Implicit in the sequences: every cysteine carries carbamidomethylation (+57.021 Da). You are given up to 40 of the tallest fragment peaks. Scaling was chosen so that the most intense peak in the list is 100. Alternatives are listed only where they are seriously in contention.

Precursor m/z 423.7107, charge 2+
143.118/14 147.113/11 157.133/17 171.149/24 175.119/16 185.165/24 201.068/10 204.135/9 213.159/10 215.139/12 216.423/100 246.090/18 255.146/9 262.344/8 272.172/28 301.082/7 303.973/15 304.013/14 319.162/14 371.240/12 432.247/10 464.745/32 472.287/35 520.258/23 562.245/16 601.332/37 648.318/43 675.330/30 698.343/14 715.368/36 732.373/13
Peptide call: MNETVPR
ID confidence: 99%
Modifications: none
Chemical formula: C34H59N11O12S
Calculated mass: 845.4065 Da
Protein match: Synapsin-1 (syn1, B0UXI4)
Protein positions: 392-398
Organism: Danio rerio
Order not shown by the fragments: none
Ion assignments:
ion	m/z
y1	175.119
b2	246.090
y2-NH3	255.146
y2	272.172
y3	371.240
y4	472.287
y5	601.332
y6-NH3	698.343
y6	715.368

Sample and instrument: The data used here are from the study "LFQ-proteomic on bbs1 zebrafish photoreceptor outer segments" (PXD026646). The sample under study is from Danio rerio. Recorded for this sample: material: photoreceptor outer segments (retina); genotype: bbs1 knockout; time: adult, 5 months; extract: sucrose gradient enriched outer segments. Digestion protease: trypsin. Fragmentation by HCD; spectra measured on Q Exactive HF.